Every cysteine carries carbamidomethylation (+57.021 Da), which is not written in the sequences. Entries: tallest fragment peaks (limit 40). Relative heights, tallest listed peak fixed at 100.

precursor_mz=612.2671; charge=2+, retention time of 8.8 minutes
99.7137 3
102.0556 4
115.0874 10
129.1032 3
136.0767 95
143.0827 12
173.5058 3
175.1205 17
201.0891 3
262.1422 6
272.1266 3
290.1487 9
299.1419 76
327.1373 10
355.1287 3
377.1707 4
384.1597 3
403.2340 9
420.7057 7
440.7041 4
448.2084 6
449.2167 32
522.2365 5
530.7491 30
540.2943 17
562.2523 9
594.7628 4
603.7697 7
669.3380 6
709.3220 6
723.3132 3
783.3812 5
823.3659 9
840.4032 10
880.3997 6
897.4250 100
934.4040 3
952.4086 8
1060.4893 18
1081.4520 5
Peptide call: AAEENFNADDK
Estimated probability: 0.90
PTMs: none; Molecular formula: C50H74N14O22; Theoretical neutral mass: 1222.5102 Da; Precursor error: +7.7 ppm; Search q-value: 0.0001; Residues whose order the peaks leave open: D10-K11
Explained peaks: 102.0556 is Imm-E, 115.0874 is a2+, 129.1032 is y1-H2O+, 143.0827 is b2+, 262.1422 is y2+, 272.1266 is b3+, 377.1707 is y3+, 448.2084 is y4+, 562.2523 is y5+, 709.3220 is y6+, 823.3659 is y7+, 934.4040 is y8-H2O+, 952.4086 is y8+, 1081.4520 is y9+

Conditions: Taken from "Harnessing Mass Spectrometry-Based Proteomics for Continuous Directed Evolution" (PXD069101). The biological material was derived from Saccharomyces cerevisiae. Yeast OrthoRep populations carrying the Arabidopsis methionine synthases AtMS1 or AtMS2 were continuously evolved under rising selenomethionine in methionine-free medium. Label-free untargeted proteomics compared evolved with unevolved (starter) populations of each enzyme to assess target enzyme abundance and host methionine metabolic adaptation. Sample details: method: nano C18 LC, Orbitrap Fusion DDA, label-free. For digestion, trypsin was used. Fragmentation by HCD.